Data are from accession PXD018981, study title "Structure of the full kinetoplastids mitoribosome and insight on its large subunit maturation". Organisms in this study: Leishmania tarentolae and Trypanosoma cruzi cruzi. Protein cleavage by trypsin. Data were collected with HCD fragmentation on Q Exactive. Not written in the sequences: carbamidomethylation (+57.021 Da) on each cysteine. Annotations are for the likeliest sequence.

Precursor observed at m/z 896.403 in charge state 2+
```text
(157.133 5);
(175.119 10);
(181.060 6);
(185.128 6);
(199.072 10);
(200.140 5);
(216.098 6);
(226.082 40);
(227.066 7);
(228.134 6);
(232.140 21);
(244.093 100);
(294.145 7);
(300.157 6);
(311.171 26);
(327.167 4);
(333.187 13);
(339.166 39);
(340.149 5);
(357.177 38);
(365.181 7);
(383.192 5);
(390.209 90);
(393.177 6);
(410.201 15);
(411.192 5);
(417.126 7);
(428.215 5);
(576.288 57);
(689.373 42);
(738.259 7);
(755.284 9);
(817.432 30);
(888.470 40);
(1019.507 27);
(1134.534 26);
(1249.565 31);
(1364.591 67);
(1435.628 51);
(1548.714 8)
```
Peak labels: 175.119: y1+ +R; 232.140: y2+ +G; 333.187: y3+ +T; 390.209: y4+ +G; 576.288: y5+ +W; 689.373: y6+ +L; 817.432: y7+ +Q; 888.470: y8+ +A; 1019.507: y9+ +M; 1134.534: y10+ +D; 1249.565: y11+ +D; 1364.591: y12+ +D; 1435.628: y13+ +A; 1548.714: y14+ +L; 244.093: b2+ +EN; 357.177: b3+ +L; 428.215: b4+ +A; 226.082: b2-H2O+; 227.066: b2-NH3+; 339.166: b3-H2O+; 340.149: b3-NH3+; 410.201: b4-H2O+; 755.284: b7-H2O+; 216.098: a2+; 157.133: int. LA-CO; 185.128: int. LA; 200.140: int. NL-CO; 228.134: int. NL; 300.157: int. LAD; 417.126: int. ADDD
Best match: ENLADDDMAQLWGTGR
Reliability: 99%
Alternatives: nothing close
Formula: C74H114N22O28S
Calculated mass: 1790.7894 Da
Intensity explained: 91%
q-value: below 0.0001
Protein: Uncharacterized protein (LtaPh_1507700, A0A640KDV4)
Residues: 40-55
Organism: Leishmania tarentolae